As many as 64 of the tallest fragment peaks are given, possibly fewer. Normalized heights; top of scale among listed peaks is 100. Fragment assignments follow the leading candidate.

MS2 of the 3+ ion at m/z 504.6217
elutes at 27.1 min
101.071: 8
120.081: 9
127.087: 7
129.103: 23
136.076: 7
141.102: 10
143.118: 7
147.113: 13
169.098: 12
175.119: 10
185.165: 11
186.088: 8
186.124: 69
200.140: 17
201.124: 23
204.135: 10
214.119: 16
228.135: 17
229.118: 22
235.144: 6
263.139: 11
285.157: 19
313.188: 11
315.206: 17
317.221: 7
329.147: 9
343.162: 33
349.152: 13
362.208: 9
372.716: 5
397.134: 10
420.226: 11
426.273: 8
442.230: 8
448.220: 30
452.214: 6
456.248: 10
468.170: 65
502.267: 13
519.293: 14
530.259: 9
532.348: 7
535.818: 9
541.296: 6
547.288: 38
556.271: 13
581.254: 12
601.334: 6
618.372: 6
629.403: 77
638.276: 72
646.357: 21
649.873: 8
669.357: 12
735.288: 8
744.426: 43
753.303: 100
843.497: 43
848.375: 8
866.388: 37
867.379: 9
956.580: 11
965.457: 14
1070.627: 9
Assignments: 147.113: y1 +K, 204.135: y2 +G, 317.221: y3 +I, 532.348: y5 +SK, 629.403: y6 +P, 315.206: y6 2+, 744.426: y7 +D, 372.716: y7 2+, 843.497: y8 +V, 956.580: y9 +I, 1070.627: y10 +N, 535.818: y10 2+, 649.873: y12 2+ +DI, 214.119: b2 +NV, 329.147: b3 +D, 442.230: b4 +I, 556.271: b5 +N, 669.357: b6 +I, 129.103: y1-H2O, 646.357: b12-NH3 2+, 186.124: a2, 313.188: internal PSK, 343.162: internal DIN, 426.273: internal PSKI, 456.248: internal DINI
Putative peptide: NVDINIVDPSKIGK (0.99)
Elemental formula: C66H114N18O22
Precursor error: +5.1 ppm
Matched intensity: 41%
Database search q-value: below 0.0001
Protein match: Uncharacterized protein (MMP0292, Q6M0H8)
Position in protein: 38-51
Taxon: Methanococcus maripaludis
Observed mass: 1510.843 Da
Order not shown by the fragments: N1-V2, S10-K11

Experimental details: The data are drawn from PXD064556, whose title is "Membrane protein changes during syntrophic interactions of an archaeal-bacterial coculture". Organisms in this study: Nitratidesulfovibrio vulgaris str. Hildenborough and Methanococcus maripaludis S2. Recorded for this sample: treatment: monoculture; material: whole cells; medium: CCMA medium, anaerobic, 37 °C; time: stationary phase. Proteins were subjected to digestion with trypsin. Mass spectrometer Orbitrap Exploris 480, fragmentation HCD.